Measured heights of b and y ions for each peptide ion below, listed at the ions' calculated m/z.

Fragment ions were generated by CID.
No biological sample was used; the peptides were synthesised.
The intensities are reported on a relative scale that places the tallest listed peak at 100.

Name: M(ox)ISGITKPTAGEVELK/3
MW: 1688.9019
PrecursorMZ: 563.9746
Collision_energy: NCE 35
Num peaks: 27
260.197 5 y2
261.127 14 b2
348.159 6 b3
389.239 4 y3
405.180 2 b4
472.258 10 y9^2+
473.257 6 b9^2+
488.308 3 y4
508.776 1 b10^2+
518.264 6 b5
536.306 12 y10^2+
537.287 2 b11^2+
586.830 14 y11^2+
601.808 2 b12^2+
617.350 1 y5
619.312 4 b6
643.372 6 y12^2+
671.882 37 y13^2+
674.372 6 y6
715.398 100 y14^2+
715.863 89 b14^2+
745.409 3 y7
747.407 3 b7
772.405 7 b15^2+
846.457 1 y8
943.509 8 y9
945.507 1 b9

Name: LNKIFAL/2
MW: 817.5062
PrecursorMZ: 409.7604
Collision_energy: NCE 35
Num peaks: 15
132.102 33 y1
203.139 35 y2
228.134 37 b2
296.197 8 y5^2+
308.694 1 b5^2+
344.213 21 b6^2+
350.207 21 y3
353.218 7 y6^2+
356.229 15 b3
463.292 11 y4
469.313 19 b4
591.386 100 y5
616.382 42 b5
687.419 91 b6
705.429 57 y6

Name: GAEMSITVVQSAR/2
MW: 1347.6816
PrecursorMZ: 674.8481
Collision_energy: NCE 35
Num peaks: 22
246.156 10 y2
258.108 3 b3
333.188 37 y3
389.149 5 b4
461.247 56 y4
476.181 15 b5
546.298 4 y10^2+
560.315 98 y5
589.265 30 b6
610.819 6 y11^2+
646.337 8 y12^2+
659.383 35 y6
690.313 9 b7
760.431 100 y7
789.381 33 b8
873.515 24 y8
888.450 31 b9
960.547 27 y9
1016.508 26 b10
1091.588 7 y10
1103.540 19 b11
1174.577 6 b12

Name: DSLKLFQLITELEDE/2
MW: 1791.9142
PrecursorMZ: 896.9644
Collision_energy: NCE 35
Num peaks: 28
263.087 2 y2
392.130 3 y3
444.245 1 b4
473.274 6 b8^2+
505.214 11 y4
529.816 3 b9^2+
557.329 3 b5
634.257 12 y5
644.861 2 b11^2+
701.403 6 b12^2+
704.398 11 b6
735.304 40 y6
765.924 100 b13^2+
795.935 5 y13^2+
823.438 10 b14^2+
832.456 13 b7
839.451 3 y14^2+
848.388 11 y7
945.540 14 b8
961.472 10 y8
1058.625 52 b9
1089.531 9 y9
1159.672 11 b10
1236.599 3 y10
1288.715 22 b11
1349.683 2 y11
1401.799 11 b12
1530.841 4 b13

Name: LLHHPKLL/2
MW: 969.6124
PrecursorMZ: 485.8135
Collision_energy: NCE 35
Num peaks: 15
227.175 7 b2
245.186 20 y2
251.150 2 b4^2+
304.200 2 y5^2+
364.234 53 b3
373.281 100 y3
420.266 98 b7^2+
429.271 29 y7^2+
470.334 53 y4
501.293 35 b4
607.393 26 y5
726.441 30 b6
744.452 22 y6
839.525 3 b7
857.536 2 y7

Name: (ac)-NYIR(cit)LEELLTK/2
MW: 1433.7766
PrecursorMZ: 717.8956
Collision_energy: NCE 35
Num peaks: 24
248.160 32 y2
320.124 54 b2
361.245 47 y3
416.714 5 b6^2+
433.208 74 b3
474.329 55 y4
501.795 5 y8^2+
558.337 20 y9^2+
590.293 27 b4
594.319 8 b9^2+
603.371 64 y5
639.869 100 y10^2+
644.843 4 b10^2+
703.377 52 b5
732.414 99 y6
832.420 38 b6
845.498 74 y7
961.463 32 b7
1002.583 98 y8
1074.547 60 b8
1115.667 9 y9
1187.631 88 b9
1278.730 6 y10
1288.678 55 b10

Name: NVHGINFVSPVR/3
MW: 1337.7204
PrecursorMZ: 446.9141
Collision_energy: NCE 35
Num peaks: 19
175.119 1 y1
186.124 3 y3^2+
229.640 8 y4^2+
274.187 2 y2
279.174 4 y5^2+
318.167 2 b6^2+
352.708 3 y6^2+
371.240 16 y3
391.701 23 b7^2+
409.730 3 y7^2+
441.235 13 b8^2+
458.272 100 y4
484.751 11 b9^2+
521.283 2 b5
557.341 12 y5
635.326 3 b6
704.409 1 y6
782.394 21 b7
881.463 3 b8

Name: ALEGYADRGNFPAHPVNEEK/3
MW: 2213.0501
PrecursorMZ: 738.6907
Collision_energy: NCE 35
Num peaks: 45
276.155 11 y2
309.658 1 y5^2+
314.171 1 b3
358.185 2 y6^2+
371.193 2 b4
405.198 2 y3
426.714 12 y7^2+
438.714 1 b8^2+
467.225 20 b9^2+
510.759 20 y9^2+
519.241 5 y4
524.246 5 b10^2+
534.256 5 b5
584.293 10 y10^2+
597.781 8 b11^2+
605.293 5 b6
618.309 3 y5
641.315 4 y11^2+
646.307 11 b12^2+
669.826 5 y12^2+
681.826 6 b13^2+
715.362 91 y6
720.320 58 b7
747.876 14 y13^2+
750.355 17 b14^2+
798.881 1 b15^2+
805.390 9 y14^2+
840.908 24 y15^2+
848.416 5 b16^2+
852.421 10 y7
876.421 3 b8
905.437 10 b17^2+
922.440 13 y16^2+
923.458 9 y8
933.442 3 b9
950.950 54 y17^2+
969.958 100 b18^2+
1015.472 73 y18^2+
1020.511 25 y9
1034.480 38 b19^2+
1047.485 10 b10
1167.579 2 y10
1194.554 21 b11
1362.644 15 b13
1499.703 5 b14

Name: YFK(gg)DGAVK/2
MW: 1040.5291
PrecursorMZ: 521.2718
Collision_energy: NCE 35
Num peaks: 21
147.113 1 y1
187.624 3 y4^2+
245.137 3 y5^2+
246.181 10 y2
311.139 23 b2
317.218 6 y3
334.656 2 b4^2+
363.166 2 b5^2+
366.206 12 y6^2+
374.240 33 y4
398.685 20 b6^2+
439.740 37 y7^2+
448.219 9 b7^2+
489.267 66 y5
553.277 24 b3
668.304 22 b4
725.325 7 b5
731.405 100 y6
796.362 13 b6
878.473 11 y7
895.431 31 b7

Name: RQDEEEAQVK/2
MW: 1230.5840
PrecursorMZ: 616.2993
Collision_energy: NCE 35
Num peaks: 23
246.181 18 y2
285.167 5 b2
329.643 6 b5^2+
374.240 9 y3
394.164 11 b6^2+
400.194 60 b3
416.706 3 y7^2+
429.683 22 b7^2+
445.277 38 y4
493.712 12 b8^2+
529.237 23 b4
538.249 9 y9^2+
543.247 20 b9^2+
574.320 31 y5
658.279 26 b5
703.362 17 y6
787.322 78 b6
832.405 26 y7
858.359 42 b7
947.432 8 y8
986.417 100 b8
1075.490 8 y9
1085.486 60 b9

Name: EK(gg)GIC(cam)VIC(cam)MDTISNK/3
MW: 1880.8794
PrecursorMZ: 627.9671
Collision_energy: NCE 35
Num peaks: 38
215.108 1 b3^2+
231.140 6 y4^2+
261.156 15 y2
271.650 2 b4^2+
281.663 7 y5^2+
339.177 2 y6^2+
348.188 50 y3
351.666 3 b5^2+
372.188 6 b2
401.200 18 b6^2+
404.697 8 y7^2+
429.209 7 b3
457.742 42 b7^2+
461.272 16 y4
484.712 68 y8^2+
537.757 54 b8^2+
541.254 62 y9^2+
542.293 15 b4
562.320 28 y5
590.789 31 y10^2+
603.277 62 b9^2+
660.791 12 b10^2+
670.804 13 y11^2+
677.346 53 y6
702.324 21 b5
711.315 26 b11^2+
727.346 4 y12^2+
755.857 7 y13^2+
767.857 26 b12^2+
801.392 62 b6
808.387 56 y7
811.373 28 b13^2+
868.394 12 b14^2+
876.926 4 y14^2+
914.476 27 b7
968.418 100 y8
1074.507 5 b8
1081.502 11 y9

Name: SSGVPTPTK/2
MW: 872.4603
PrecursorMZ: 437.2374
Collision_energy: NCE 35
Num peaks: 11
147.113 2 y1
175.071 4 b2
232.093 4 b3
331.161 55 b4
345.213 2 y3
428.214 31 b5
529.262 1 b6
543.314 100 y5
642.382 1 y6
699.404 12 y7
727.362 1 b8

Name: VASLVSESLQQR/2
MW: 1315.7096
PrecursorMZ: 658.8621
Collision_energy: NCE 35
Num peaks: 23
258.145 2 b3
303.178 16 y2
371.229 15 b4
424.217 2 y7^2+
431.236 38 y3
470.297 27 b5
473.751 2 y8^2+
530.293 2 y9^2+
544.320 14 y4
557.329 6 b6
573.809 13 y10^2+
609.328 2 y11^2+
631.352 38 y5
686.372 12 b7
760.395 20 y6
773.404 6 b8
847.427 100 y7
886.488 12 b9
946.495 29 y8
1014.547 14 b10
1059.579 5 y9
1142.605 10 b11
1146.611 5 y10

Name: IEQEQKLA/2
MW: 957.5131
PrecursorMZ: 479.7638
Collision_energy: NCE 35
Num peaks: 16
203.139 9 y2
243.134 29 b2
331.234 8 y3
358.701 14 y6^2+
371.193 11 b3
378.698 33 b6^2+
423.222 11 y7^2+
435.240 100 b7^2+
459.293 9 y4
500.235 6 b4
588.335 14 y5
628.294 12 b5
716.394 52 y6
756.389 48 b6
845.436 5 y7
869.473 8 b7